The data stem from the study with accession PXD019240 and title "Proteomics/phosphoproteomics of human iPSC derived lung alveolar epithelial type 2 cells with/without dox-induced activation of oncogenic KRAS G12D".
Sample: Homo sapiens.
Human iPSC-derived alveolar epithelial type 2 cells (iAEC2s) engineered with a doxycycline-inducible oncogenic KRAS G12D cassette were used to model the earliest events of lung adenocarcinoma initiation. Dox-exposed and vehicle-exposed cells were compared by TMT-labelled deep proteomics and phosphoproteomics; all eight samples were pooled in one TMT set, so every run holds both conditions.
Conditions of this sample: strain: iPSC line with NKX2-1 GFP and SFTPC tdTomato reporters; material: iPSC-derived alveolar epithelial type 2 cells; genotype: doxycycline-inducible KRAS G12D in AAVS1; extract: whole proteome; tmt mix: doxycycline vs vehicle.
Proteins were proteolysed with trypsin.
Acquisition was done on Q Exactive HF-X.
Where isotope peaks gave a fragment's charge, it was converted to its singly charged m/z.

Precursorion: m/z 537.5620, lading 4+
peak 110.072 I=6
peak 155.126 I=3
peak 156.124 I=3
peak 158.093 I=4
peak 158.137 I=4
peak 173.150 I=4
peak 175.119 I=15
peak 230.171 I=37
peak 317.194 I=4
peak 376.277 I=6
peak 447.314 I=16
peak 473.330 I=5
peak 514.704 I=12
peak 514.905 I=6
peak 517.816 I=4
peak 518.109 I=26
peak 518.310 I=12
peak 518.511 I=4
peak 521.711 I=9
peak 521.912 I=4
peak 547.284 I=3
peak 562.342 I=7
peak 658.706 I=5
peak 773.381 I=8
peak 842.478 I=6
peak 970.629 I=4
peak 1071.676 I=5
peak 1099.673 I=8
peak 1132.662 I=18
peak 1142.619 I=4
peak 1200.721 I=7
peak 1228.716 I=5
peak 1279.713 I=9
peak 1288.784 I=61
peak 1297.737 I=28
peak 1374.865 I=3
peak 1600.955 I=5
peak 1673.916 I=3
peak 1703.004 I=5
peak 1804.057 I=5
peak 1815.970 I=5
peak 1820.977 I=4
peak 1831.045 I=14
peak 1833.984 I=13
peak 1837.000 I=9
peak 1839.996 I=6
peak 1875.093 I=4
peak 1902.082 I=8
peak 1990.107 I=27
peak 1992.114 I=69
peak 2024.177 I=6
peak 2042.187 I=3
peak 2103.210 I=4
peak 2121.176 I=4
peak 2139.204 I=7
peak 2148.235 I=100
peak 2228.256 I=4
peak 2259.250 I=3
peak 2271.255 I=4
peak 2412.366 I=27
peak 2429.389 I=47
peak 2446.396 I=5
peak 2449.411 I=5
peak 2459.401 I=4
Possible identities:
  [+229.1629]-ATEEK[+229.1629]K[+229.1629]PETEAAR | 90%
Mods: a TMT 6/10/11-plex tag on the N-terminus, a TMT 6/10/11-plex tag on K5 and a TMT 6/10/11-plex tag on K6; Precursor error: -0.6 ppm; Backbone bonds with an ion: 5 of 12; Source protein: WD repeat-containing protein 5 (WDR5, P61964); Organism: Homo sapiens
Peak identities:
230.171: tag ion
175.119: y_1
1831.045: b_10
1902.082: b_11
773.381: y_7
1600.955: b_8
317.194: y_3
158.093: y_1-NH3
1374.865: b_6
547.284: y_5